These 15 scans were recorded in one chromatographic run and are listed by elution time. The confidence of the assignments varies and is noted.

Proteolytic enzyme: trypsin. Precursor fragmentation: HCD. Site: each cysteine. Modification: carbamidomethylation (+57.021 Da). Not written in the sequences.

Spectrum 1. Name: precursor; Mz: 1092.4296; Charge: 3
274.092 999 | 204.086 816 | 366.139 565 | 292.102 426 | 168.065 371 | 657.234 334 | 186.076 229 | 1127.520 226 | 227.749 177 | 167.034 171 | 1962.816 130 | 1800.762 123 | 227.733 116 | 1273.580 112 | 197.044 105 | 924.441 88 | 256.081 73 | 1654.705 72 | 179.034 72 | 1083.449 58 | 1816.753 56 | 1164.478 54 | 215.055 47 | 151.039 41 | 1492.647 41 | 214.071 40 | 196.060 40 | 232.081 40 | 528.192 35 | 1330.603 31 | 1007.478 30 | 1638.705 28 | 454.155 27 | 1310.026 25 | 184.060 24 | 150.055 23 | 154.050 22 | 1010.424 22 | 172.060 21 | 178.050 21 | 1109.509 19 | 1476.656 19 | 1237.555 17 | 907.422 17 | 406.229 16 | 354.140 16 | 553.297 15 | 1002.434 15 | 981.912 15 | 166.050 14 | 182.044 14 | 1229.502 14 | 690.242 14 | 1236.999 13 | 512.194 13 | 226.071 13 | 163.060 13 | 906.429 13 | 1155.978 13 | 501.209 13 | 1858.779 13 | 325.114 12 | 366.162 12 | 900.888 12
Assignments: ox HexNAc-2H2O (168.065) | ox HexNAc-H2O (186.076) | ox HexNAc (204.086) | ox NeuAc-H2O (274.092) | ox NeuAc (292.102) | b3-H2O (354.140) | ox HexHexNAc (366.139) | y4 (406.229) | b4-H2O (501.209) | ox HexHexNAcFuc (512.194) | ox Hex2HexNAc (528.192) | y5 (553.297) | ox HexHexNAcNeuAc (657.234) | Y0 (924.441) | Y1 (1127.520) | Y1+Fuc (1273.580) | Y2 (1330.603) | Y2+Fuc (1476.656) | Y3 (1492.647) | Y4 (1654.705) | Y5 (1816.753)
First choice: EQN(HexNAc4Hex5Fuc1NeuAc2)FTSAK, probability 90%
PTMs: an N-glycan of composition HexNAc4Hex5Fuc1NeuAc2 on N3 | Calculated monoisotopic mass: 3274.2652 Da | Mass error: +0.5 ppm | Cleavages seen: 2 of 7 | Precursor neutral mass: 3274.267 Da

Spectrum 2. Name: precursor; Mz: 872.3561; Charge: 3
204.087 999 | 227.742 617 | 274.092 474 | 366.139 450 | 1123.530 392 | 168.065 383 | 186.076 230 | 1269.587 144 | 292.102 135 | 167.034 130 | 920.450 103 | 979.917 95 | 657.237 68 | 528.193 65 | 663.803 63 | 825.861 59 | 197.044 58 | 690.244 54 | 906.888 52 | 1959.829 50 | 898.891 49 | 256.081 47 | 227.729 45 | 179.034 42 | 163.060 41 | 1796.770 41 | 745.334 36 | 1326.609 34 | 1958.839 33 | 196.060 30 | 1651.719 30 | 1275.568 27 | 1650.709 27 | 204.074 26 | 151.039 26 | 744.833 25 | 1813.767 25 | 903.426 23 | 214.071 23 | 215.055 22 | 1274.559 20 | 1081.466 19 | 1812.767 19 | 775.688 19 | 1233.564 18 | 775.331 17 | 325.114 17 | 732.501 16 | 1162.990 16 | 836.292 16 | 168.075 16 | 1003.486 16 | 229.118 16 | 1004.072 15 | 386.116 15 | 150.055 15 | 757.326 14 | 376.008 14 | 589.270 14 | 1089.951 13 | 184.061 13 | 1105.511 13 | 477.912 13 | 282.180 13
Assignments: -
First choice: not identified
Precursor neutral mass: 2614.046 Da

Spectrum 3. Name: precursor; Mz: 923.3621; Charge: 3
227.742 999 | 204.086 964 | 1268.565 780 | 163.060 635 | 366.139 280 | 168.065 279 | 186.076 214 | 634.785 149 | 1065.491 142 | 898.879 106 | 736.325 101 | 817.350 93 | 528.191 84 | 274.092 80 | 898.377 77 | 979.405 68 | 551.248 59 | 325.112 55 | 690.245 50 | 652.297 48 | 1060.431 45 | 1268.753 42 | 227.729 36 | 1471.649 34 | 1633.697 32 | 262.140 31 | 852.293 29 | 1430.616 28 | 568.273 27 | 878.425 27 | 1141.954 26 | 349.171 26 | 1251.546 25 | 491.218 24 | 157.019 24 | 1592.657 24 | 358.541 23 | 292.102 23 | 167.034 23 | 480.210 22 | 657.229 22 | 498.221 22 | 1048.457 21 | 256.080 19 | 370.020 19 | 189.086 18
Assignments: ox HexNAc-2H2O (168.065) | ox HexNAc-H2O (186.076) | ox HexNAc (204.086) | y2 (262.140) | y3 (349.171) | ox HexHexNAc (366.139) | y4 (480.210) | Y2^3 (491.218) | b5-NH3 (498.221) | ox Hex2HexNAc (528.191) | y5 (551.248) | b6-H2O (568.273) | Y1^2 (634.785) | y6 (652.297) | Y2^2 (736.325) | Y3^2 (817.350) | Y4^2 (898.377) | Y4^2 iso1 (898.879) | Y5^2 (979.405) | Y0 (1065.491) | Y1 (1268.565) | Y2 (1471.649) | Y3 (1633.697)
First choice: DANLTAMSDK, glycosylated (about 1703 Da of glycan, composition uncertain), probability 90%
Precursor neutral mass: 2767.064 Da

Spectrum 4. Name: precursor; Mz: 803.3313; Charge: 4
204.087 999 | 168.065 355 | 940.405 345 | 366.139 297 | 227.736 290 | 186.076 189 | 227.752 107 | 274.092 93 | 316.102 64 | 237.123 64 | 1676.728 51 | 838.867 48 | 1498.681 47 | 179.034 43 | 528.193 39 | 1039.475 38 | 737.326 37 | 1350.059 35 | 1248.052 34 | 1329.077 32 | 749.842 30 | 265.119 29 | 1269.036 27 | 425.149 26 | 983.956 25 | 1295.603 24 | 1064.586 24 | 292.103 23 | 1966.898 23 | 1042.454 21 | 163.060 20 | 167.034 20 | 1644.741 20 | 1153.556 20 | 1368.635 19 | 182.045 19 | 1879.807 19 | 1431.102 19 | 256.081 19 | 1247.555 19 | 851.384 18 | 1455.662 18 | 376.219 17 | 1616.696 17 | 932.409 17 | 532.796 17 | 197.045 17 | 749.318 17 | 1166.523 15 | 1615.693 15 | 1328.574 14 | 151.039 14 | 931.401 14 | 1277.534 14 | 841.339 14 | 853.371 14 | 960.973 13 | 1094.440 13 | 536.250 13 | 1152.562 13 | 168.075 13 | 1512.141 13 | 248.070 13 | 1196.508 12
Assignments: ox HexNAc-2H2O (168.065) | ox HexNAc-H2O (186.076) | ox HexNAc (204.087) | a2 (237.123) | internal CS (248.070) | b2 (265.119) | ox HexHexNAc (366.139) | y3 (376.219) | b3 (425.149) | ox Hex2HexNAc (528.193) | y4 (536.250) | y6 (737.326) | Y0^2 (838.867) | b7 (841.339) | b8 (940.405) | Y0 (1676.728) | Y1 (1879.807)
First choice: TYCSSELVSNCTQK plus an N-glycan near 1534 Da; its composition is open, probability 90%
Precursor neutral mass: 3209.296 Da

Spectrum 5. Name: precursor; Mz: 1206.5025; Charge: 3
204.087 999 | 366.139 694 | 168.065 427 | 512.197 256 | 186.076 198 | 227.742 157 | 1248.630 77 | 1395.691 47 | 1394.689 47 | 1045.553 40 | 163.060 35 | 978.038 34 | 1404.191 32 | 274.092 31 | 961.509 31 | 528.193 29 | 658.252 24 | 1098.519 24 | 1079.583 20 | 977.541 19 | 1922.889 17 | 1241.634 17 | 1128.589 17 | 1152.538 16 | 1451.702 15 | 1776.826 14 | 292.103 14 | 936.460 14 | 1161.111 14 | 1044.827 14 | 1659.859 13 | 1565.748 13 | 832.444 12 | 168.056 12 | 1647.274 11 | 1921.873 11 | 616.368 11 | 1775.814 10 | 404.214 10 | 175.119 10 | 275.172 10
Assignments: ox HexNAc-2H2O (168.065) | ox HexNAc-H2O (186.076) | ox HexNAc (204.087) | ox NeuAc-H2O (274.092) | y3 (275.172) | ox NeuAc (292.103) | ox HexHexNAc (366.139) | y4 (404.214) | ox HexHexNAcFuc (512.197) | ox Hex2HexNAc (528.193) | y6 (616.368) | y8 (832.444) | Y0 (1045.553) | Y1 (1248.630) | Y1+Fuc (1394.689) | Y1+Fuc iso1 (1395.691) | Y2 (1451.702) | Y4 (1775.814) | Y4 iso1 (1776.826)
First choice: NVTDLVEGAK, glycosylated (about 2571 Da of glycan, composition uncertain), taking the precursor as the M+1 isotope peak, probability 90%
Precursor neutral mass: 3616.486 Da

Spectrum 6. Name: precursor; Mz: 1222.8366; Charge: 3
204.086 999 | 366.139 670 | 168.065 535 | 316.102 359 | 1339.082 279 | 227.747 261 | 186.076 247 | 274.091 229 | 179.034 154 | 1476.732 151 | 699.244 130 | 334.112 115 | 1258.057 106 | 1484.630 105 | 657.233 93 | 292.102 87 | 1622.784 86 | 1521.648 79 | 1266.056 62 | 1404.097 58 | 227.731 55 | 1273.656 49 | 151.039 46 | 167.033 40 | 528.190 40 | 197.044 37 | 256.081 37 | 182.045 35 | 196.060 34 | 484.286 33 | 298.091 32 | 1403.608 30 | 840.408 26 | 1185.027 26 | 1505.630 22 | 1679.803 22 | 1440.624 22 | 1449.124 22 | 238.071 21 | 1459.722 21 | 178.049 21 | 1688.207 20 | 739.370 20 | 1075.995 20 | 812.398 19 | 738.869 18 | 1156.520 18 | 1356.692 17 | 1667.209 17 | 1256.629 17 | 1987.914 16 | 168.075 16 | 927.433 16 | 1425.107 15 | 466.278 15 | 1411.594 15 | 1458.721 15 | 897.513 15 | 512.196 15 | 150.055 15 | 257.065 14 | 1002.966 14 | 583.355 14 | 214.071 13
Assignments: ox HexNAc-2H2O (168.065) | ox HexNAc-H2O (186.076) | ox HexNAc (204.086) | ox NeuAc-H2O (274.091) | ox NeuAc (292.102) | ox HexHexNAc (366.139) | y4-H2O (466.278) | y4 (484.286) | ox HexHexNAcFuc (512.196) | ox Hex2HexNAc (528.190) | y5 (583.355) | ox HexHexNAcNeuAc (657.233) | Y1^2 (738.869) | Y1^2 iso1 (739.370) | Y2^2 (840.408) | y8 (897.513) | b8 (927.433) | Y0 (1273.656) | Y1 (1476.732) | Y1+Fuc (1622.784) | Y2 (1679.803)
First choice: FN(HexNAc5Hex4Fuc1NeuAc2)DTNVVHTVK with an M+1 precursor, probability 90%
PTMs: an N-glycan of composition HexNAc5Hex4Fuc1NeuAc2 on N2 | Calculated monoisotopic mass: 3664.5032 Da | Cleavages seen: 4 of 10 | Precursor neutral mass: 3665.488 Da (M+1 peak)

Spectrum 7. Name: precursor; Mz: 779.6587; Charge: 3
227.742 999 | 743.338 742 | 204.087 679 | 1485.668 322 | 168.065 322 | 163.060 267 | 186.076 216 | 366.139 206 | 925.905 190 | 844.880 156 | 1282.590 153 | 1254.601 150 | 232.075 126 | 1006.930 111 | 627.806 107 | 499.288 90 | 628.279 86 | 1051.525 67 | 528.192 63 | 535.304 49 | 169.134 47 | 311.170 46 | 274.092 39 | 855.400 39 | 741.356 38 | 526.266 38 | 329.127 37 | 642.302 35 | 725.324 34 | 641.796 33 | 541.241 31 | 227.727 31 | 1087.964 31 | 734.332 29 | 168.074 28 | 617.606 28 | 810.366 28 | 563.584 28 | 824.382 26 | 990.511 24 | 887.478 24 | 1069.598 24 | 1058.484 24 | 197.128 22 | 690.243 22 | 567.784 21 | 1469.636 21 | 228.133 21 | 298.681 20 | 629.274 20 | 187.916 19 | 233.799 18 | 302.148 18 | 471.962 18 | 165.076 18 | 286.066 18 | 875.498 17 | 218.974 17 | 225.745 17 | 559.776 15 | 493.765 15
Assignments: ox HexNAc-2H2O (168.065) | internal PV-CO (169.134) | ox HexNAc-H2O (186.076) | internal PV (197.128) | ox HexNAc (204.087) | internal NI (228.133) | b2 (232.075) | internal PVN (311.170) | b3 (329.127) | ox HexHexNAc (366.139) | y9^2 (526.266) | ox Hex2HexNAc (528.192) | y4 (541.241) | Y2^3 (563.584) | Y3^3 (617.606) | y5 (628.279) | Y0^2 (641.796) | Y0^2 iso1 (642.302) | b7-NH3 (725.324) | y6 (741.356) | Y1^2 (743.338) | Y2^2 (844.880) | y7 (855.400) | Y3^2 (925.905) | Y4^2 (1006.930) | y9 (1051.525) | Y5^2 (1087.964) | Y0 (1282.590) | Y1 (1485.668)
First choice: CAPVN(HexNAc2Hex4)ISCYAK, probability 90%
PTMs: an N-glycan of composition HexNAc2Hex4 on N5 | Calculated monoisotopic mass: 2335.9546 Da | Mass error: -0.1 ppm | Cleavages seen: 6 of 10 | Precursor neutral mass: 2335.954 Da

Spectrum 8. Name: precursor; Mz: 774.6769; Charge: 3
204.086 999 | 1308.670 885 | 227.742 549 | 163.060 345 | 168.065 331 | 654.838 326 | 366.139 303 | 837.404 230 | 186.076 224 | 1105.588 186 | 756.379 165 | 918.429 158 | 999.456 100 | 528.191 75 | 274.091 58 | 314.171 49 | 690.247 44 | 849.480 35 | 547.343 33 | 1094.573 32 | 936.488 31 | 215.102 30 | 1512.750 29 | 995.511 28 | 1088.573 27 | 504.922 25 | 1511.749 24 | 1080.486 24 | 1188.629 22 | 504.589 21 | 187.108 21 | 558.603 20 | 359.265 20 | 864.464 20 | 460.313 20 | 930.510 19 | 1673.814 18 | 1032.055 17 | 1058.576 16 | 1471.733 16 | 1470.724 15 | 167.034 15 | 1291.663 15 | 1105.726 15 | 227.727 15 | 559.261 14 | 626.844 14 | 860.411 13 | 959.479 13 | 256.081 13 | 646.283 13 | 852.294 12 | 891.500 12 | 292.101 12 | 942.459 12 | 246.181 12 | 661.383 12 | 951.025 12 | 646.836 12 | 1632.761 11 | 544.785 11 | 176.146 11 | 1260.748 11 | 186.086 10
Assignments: ox HexNAc-2H2O (168.065) | ox HexNAc-H2O (186.076) | a2 (187.108) | ox HexNAc (204.086) | b2 (215.102) | y2 (246.181) | b3 (314.171) | y3 (359.265) | ox HexHexNAc (366.139) | y4 (460.313) | Y2^3 (504.589) | Y2^3 iso1 (504.922) | ox Hex2HexNAc (528.191) | y5 (547.343) | Y3^3 (558.603) | b5 (559.261) | b6 (646.283) | Y1^2 (654.838) | y6 (661.383) | Y2^2 (756.379) | Y3^2 (837.404) | b8 (860.411) | y8 (891.500) | Y4^2 (918.429) | b9-NH3 (942.459) | b9 (959.479) | Y5^2 (999.456) | Y0 (1105.588) | Y1 (1308.670) | Y2 (1511.749) | Y2 iso1 (1512.750) | Y3 (1673.814)
First choice: VDVMNSTLVK with an N-glycan of about 1216 Da, composition not settled, probability 90%
Precursor neutral mass: 2321.009 Da

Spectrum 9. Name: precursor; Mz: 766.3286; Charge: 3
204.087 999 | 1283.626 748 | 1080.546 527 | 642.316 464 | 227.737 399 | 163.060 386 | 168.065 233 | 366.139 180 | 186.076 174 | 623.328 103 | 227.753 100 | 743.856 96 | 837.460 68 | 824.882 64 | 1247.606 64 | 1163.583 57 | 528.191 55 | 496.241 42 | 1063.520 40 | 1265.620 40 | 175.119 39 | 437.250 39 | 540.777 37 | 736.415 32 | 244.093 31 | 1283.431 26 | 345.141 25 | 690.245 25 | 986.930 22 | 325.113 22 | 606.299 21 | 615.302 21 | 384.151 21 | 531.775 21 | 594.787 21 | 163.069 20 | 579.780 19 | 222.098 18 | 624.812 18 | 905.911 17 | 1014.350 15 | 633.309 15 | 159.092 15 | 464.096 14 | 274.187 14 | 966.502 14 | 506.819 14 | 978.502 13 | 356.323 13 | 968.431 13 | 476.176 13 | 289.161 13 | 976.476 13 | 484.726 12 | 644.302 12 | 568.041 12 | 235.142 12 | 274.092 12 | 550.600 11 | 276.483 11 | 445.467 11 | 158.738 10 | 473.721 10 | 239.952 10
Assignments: Imm-W (159.092) | ox HexNAc-2H2O (168.065) | y1 (175.119) | ox HexNAc-H2O (186.076) | ox HexNAc (204.087) | b2 (244.093) | y2 (274.187) | b3 (345.141) | ox HexHexNAc (366.139) | y3 (437.250) | Y2^3 (496.241) | ox Hex2HexNAc (528.191) | Y0^2 (540.777) | y4-NH3 (606.299) | y4 (623.328) | Y1^2 (642.316) | b5 (644.302) | y5 (736.415) | Y2^2 (743.856) | Y3^2 (824.882) | y6 (837.460) | Y4^2 (905.911) | y7 (966.502) | Y5^2 (986.930) | Y0 (1080.546) | Y1 (1283.626)
First choice: N(HexNAc2Hex5)ETIWYVR, probability 90%
PTMs: an N-glycan of composition HexNAc2Hex5 on N1 | Calculated monoisotopic mass: 2295.9629 Da | Mass error: +0.5 ppm | Cleavages seen: 7 of 7 | Precursor neutral mass: 2295.964 Da

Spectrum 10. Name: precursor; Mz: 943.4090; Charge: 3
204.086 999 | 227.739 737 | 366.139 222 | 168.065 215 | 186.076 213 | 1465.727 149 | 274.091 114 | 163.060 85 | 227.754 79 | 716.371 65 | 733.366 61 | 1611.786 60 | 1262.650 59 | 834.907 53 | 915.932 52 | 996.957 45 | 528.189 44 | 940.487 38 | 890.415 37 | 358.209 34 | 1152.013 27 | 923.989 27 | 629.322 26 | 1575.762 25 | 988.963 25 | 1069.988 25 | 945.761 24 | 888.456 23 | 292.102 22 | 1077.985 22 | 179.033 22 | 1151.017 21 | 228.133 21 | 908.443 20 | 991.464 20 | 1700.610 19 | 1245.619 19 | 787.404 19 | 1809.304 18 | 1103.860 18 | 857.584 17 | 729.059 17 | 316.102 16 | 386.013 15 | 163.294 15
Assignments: ox HexNAc-2H2O (168.065) | ox HexNAc-H2O (186.076) | ox HexNAc (204.086) | b2 (228.133) | y3 (358.209) | ox HexHexNAc (366.139) | ox Hex2HexNAc (528.189) | y6 (716.371) | Y1^2 (733.366) | y7 (787.404) | Y2^2 (834.907) | y8 (888.456) | Y3^2 (915.932) | Y4^2 (996.957) | Y5^2 (1077.985) | Y0 (1262.650) | Y1 (1465.727) | Y1+Fuc (1611.786)
First choice: INFTAPFNPNK carrying about 1566 Da of N-glycan of unsettled composition, probability 90%
Precursor neutral mass: 2827.205 Da

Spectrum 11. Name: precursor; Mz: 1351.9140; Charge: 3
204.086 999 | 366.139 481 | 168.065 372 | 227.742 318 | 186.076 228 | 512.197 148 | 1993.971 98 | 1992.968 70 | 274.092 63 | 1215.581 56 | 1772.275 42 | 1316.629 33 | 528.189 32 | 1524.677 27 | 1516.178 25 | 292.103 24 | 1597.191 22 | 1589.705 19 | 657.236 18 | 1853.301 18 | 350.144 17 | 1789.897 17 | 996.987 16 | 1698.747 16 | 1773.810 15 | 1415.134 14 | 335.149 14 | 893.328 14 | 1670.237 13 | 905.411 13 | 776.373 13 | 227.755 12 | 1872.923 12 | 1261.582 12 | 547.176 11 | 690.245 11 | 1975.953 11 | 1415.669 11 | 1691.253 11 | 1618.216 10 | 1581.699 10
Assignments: ox HexNAc-2H2O (168.065) | ox HexNAc-H2O (186.076) | ox HexNAc (204.086) | ox NeuAc-H2O (274.092) | ox NeuAc (292.103) | y2 (335.149) | ox HexHexNAc (366.139) | ox HexHexNAcFuc (512.197) | ox Hex2HexNAc (528.189) | ox HexHexNAcNeuAc (657.236) | y6 (776.373) | y7 (905.411) | Y1^2 (996.987) | y10 (1215.581) | y11 (1316.629) | Y0 (1789.897) | Y1 (1992.968) | Y1 iso1 (1993.971)
First choice: FLN(HexNAc5Hex5Fuc1NeuAc1)VTPNVEVNVECR with an M+1 precursor, probability 90%
PTMs: an N-glycan of composition HexNAc5Hex5Fuc1NeuAc1 on N3 | Calculated monoisotopic mass: 4051.6972 Da | Cleavages seen: 5 of 14 | Precursor neutral mass: 4052.720 Da (M+1 peak)

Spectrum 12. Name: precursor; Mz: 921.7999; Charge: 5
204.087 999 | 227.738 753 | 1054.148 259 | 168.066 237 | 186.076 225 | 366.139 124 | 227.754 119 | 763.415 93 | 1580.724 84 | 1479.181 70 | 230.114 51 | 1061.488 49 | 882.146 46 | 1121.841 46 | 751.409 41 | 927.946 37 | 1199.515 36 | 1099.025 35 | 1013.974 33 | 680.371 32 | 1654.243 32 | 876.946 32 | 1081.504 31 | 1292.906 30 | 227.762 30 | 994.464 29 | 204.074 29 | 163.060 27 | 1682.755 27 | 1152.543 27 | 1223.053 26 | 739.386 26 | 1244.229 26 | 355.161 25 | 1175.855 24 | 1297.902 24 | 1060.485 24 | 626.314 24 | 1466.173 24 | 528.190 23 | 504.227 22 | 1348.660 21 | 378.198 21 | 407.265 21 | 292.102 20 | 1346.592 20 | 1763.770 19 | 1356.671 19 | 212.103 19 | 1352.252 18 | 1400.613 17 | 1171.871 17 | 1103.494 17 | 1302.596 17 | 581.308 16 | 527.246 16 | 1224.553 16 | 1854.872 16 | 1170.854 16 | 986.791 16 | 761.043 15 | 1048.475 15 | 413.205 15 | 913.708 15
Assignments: ox HexNAc-2H2O (168.066) | ox HexNAc-H2O (186.076) | ox HexNAc (204.087) | b2-H2O (212.103) | b2 (230.114) | ox HexHexNAc (366.139) | y3 (407.265) | internal PCVF (504.227) | ox Hex2HexNAc (528.190) | y6 (763.415) | Y3^4 (882.146) | y16^2 (927.946) | y18^2 (1013.974) | Y1^3 (1054.148) | y19-H2O^2 (1061.488) | y20^2 (1099.025) | b11 (1103.494) | Y2^3 (1121.841) | Y3^3 (1175.855) | y12 (1356.671) | Y0^2 (1479.181) | Y1^2 (1580.724) | y16 (1854.872)
First choice: TQLGNCSGIGDPTHYGYSTGQPCVFIK, glycosylated (about 1648 Da of glycan, composition uncertain), probability 90%
Precursor neutral mass: 4603.963 Da

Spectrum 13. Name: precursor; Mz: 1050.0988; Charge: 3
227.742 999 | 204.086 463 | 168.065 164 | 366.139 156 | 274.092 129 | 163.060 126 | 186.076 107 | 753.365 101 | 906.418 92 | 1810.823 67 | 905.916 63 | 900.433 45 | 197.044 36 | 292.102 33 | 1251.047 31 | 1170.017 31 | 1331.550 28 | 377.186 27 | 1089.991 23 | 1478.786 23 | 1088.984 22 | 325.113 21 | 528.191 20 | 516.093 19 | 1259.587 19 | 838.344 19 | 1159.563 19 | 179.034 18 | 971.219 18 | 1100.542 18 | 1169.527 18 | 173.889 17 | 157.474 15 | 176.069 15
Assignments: ox HexNAc-2H2O (168.065) | ox HexNAc-H2O (186.076) | ox HexNAc (204.086) | ox HexHexNAc (366.139) | y6^2 (377.186) | ox Hex2HexNAc (528.191) | y6 (753.365) | y7 (900.433) | Y1^2 (905.916) | Y1^2 iso1 (906.418) | y9 (1100.542) | Y4^2 (1169.527) | Y1 (1810.823)
First choice: YTNESLFPGYNFR carrying about 1541 Da of N-glycan of unsettled composition, probability 90%
Precursor neutral mass: 3147.275 Da

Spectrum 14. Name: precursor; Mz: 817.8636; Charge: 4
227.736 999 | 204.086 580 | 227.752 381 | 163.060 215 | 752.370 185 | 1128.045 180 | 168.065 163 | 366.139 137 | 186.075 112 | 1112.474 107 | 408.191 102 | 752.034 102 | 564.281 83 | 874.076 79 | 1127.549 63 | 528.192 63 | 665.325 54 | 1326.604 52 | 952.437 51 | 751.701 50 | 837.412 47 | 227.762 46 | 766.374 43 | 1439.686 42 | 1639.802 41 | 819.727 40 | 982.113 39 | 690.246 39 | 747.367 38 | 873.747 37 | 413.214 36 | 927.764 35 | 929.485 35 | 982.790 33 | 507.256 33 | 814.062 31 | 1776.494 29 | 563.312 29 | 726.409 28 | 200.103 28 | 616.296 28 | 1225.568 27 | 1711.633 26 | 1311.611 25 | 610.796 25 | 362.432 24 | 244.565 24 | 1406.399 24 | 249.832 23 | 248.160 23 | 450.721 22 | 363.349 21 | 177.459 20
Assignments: ox HexNAc-2H2O (168.065) | ox HexNAc-H2O (186.075) | b2 (200.103) | ox HexNAc (204.086) | y2 (248.160) | ox HexHexNAc (366.139) | y3 (408.191) | b4 (413.214) | y4 (507.256) | ox Hex2HexNAc (528.192) | y5 (564.281) | y6 (665.325) | b7 (726.409) | Y1^3 (752.370) | y7 (766.374) | y8 (837.412) | Y3^3 (874.076) | y9 (952.437) | Y5^3 (982.113) | y10 (1112.474) | Y1^2 (1128.045) | y11 (1225.568) | y12 (1326.604) | y13 (1439.686) | y15 (1639.802)
First choice: AQN(HexNAc2Hex5)VSILTLCDATTGVCTK, probability 90%
PTMs: an N-glycan of composition HexNAc2Hex5 on N3 | Calculated monoisotopic mass: 3267.4256 Da | Mass error: -0.1 ppm | Cleavages seen: 14 of 18 | Precursor neutral mass: 3267.425 Da

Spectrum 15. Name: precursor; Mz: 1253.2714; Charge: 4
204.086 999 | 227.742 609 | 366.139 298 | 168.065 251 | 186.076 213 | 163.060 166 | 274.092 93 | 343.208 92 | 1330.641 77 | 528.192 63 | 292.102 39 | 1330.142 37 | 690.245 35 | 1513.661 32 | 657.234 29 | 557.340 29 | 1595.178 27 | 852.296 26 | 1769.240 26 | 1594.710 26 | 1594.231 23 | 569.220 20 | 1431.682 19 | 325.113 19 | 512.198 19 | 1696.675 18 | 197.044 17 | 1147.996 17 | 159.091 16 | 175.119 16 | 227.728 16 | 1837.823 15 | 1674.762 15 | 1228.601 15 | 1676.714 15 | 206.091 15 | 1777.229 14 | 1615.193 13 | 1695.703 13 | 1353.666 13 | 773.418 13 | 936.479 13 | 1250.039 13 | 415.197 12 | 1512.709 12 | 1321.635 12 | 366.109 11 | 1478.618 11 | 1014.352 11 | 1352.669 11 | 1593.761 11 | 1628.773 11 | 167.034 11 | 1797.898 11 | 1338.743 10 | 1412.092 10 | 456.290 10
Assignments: ox HexNAc-2H2O (168.065) | y1 (175.119) | ox HexNAc-H2O (186.076) | ox HexNAc (204.086) | ox NeuAc-H2O (274.092) | ox NeuAc (292.102) | y3 (343.208) | ox HexHexNAc (366.139) | y4 (456.290) | ox HexHexNAcFuc (512.198) | ox Hex2HexNAc (528.192) | y5 (557.340) | ox HexHexNAcNeuAc (657.234) | y7 (773.418) | y8 (936.479) | Y1^2 (1228.601) | Y2^2 (1330.142) | Y2^2 iso1 (1330.641)
First choice: ESGANVTGFQLVNYTDTIPAR, glycosylated (about 2757 Da of glycan, composition uncertain), probability 90%
Precursor neutral mass: 5009.056 Da